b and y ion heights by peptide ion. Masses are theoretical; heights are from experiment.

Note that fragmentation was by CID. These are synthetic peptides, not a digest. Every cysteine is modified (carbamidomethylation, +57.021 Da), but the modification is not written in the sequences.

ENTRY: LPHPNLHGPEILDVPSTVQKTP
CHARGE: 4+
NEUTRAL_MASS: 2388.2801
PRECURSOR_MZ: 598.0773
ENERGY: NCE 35
173.110=1 "y(3)++"
211.144=1 "b(2)"
217.118=1 "y(2)"
237.140=1 "y(4)++"
286.674=1 "y(5)++"
337.198=1 "y(6)++"
345.213=1 "y(3)"
348.203=1 "b(3)"
402.552=1 "b(11)+++"
405.224=1 "b(7)++"
429.240=5 "y(8)++"
433.735=1 "b(8)++"
440.247=1 "b(12)+++"
473.272=3 "y(4)"
478.589=2 "b(13)+++"
478.774=2 "y(9)++"
482.262=1 "b(9)++"
511.612=3 "b(14)+++"
546.783=1 "b(10)++"
559.299=1 "b(5)"
572.340=1 "y(5)"
572.974=1 "b(16)+++"
573.309=1 "y(16)+++"
603.325=1 "b(11)++"
606.656=1 "b(17)+++"
639.679=1 "b(18)+++"
649.018=1 "y(18)+++"
659.867=1 "b(12)++"
672.383=1 "b(6)"
673.388=1 "y(6)"
681.369=1 "y(19)+++"
682.365=1 "b(19)+++"
717.380=5 "b(13)++"
725.064=9 "b(20)+++"
727.055=1 "y(20)+++"
758.746=1 "b(21)+++"
759.406=100 "y(21)+++"
762.419=1 "y(14)++"
766.915=22 "b(14)++"
790.930=1 "y(15)++"
809.442=1 "b(7)"
815.441=1 "b(15)++"
857.473=1 "y(8)"
858.957=1 "b(16)++"
859.460=1 "y(16)++"
866.463=1 "b(8)"
909.481=2 "b(17)++"
916.002=1 "y(17)++"
956.541=1 "y(9)"
959.015=1 "b(18)++"
1023.044=2 "b(19)++"
1071.568=1 "y(10)"
1087.092=1 "b(20)++"
1184.652=1 "y(11)"
//

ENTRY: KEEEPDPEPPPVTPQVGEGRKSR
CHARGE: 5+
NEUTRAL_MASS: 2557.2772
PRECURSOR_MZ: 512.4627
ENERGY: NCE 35
175.119=1 "y(1)"
182.787=1 "y(4)+++"
194.097=1 "b(3)++"
201.794=1 "y(5)+++"
258.145=1 "b(2)"
262.151=1 "y(2)"
263.816=1 "y(7)+++"
296.839=1 "y(8)+++"
302.188=1 "y(5)++"
307.145=1 "b(5)++"
339.525=1 "y(9)+++"
364.659=3 "b(6)++"
366.709=1 "y(6)++"
371.876=15 "y(10)+++"
387.187=1 "b(3)"
390.246=1 "y(3)"
395.220=1 "y(7)++"
405.558=2 "y(11)+++"
413.185=3 "b(7)++"
438.581=1 "y(12)+++"
444.754=1 "y(8)++"
470.932=1 "y(13)+++"
477.706=26 "b(8)++"
503.283=6 "y(14)+++"
516.230=2 "b(4)"
526.233=1 "b(9)++"
535.634=100 "y(15)+++"
546.347=1 "y(4)"
557.310=11 "y(10)++"
574.759=3 "b(10)++"
603.369=1 "y(5)"
607.834=2 "y(11)++"
610.999=24 "y(17)+++"
623.285=1 "b(11)++"
649.341=1 "y(18)+++"
657.368=1 "y(12)++"
672.820=2 "b(12)++"
681.692=1 "y(19)+++"
705.894=1 "y(13)++"
723.343=4 "b(13)++"
723.687=4 "b(20)+++"
724.706=1 "y(20)+++"
728.310=21 "b(6)"
732.411=1 "y(6)"
754.421=1 "y(14)++"
766.385=1 "b(21)+++"
767.721=1 "y(21)+++"
789.433=1 "y(7)"
795.396=1 "b(22)+++"
802.947=1 "y(15)++"
825.362=1 "b(7)"
835.899=1 "b(15)++"
867.468=1 "y(16)++"
885.433=1 "b(16)++"
888.501=1 "y(8)"
915.995=1 "y(17)++"
954.405=5 "b(8)"
973.508=1 "y(18)++"
1022.035=1 "y(19)++"
1051.458=1 "b(9)"
1086.556=1 "y(20)++"
1151.077=1 "y(21)++"
1313.728=1 "y(12)"
//

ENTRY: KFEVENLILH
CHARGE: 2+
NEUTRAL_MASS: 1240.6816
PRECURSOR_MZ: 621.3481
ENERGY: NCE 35
269.161=28 "y(2)"
276.171=7 "b(2)"
382.245=10 "y(3)"
405.213=6 "b(3)"
487.271=2 "b(8)++"
495.329=6 "y(4)"
504.282=8 "b(4)"
543.813=1 "b(9)++"
557.301=5 "y(9)++"
609.372=14 "y(5)"
633.324=4 "b(5)"
738.414=17 "y(6)"
747.367=5 "b(6)"
837.483=20 "y(7)"
860.451=15 "b(7)"
966.525=31 "y(8)"
973.535=50 "b(8)"
1086.619=100 "b(9)"
1113.594=64 "y(9)"
//

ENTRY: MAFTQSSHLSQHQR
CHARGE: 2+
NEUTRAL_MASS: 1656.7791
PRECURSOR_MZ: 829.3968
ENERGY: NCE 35
303.178=8 "y(2)"
350.153=4 "b(3)"
440.236=18 "y(3)"
451.201=4 "b(4)"
453.239=3 "y(7)++"
496.755=1 "y(8)++"
502.237=1 "b(9)++"
540.271=4 "y(9)++"
568.295=12 "y(4)"
579.260=3 "b(5)"
604.300=4 "y(10)++"
609.782=1 "b(11)++"
655.327=100 "y(5)"
666.292=2 "b(6)"
678.312=1 "b(12)++"
728.358=37 "y(12)++"
742.341=2 "b(13)++"
753.324=1 "b(7)"
763.877=11 "y(13)++"
768.411=37 "y(6)"
890.383=14 "b(8)"
905.470=34 "y(7)"
992.502=32 "y(8)"
1003.467=33 "b(9)"
1079.534=46 "y(9)"
1090.499=10 "b(10)"
1207.593=14 "y(10)"
1218.557=12 "b(11)"
1308.640=7 "y(11)"
1355.616=11 "b(12)"
1455.709=2 "y(12)"
1483.675=9 "b(13)"
1526.746=1 "y(13)"
//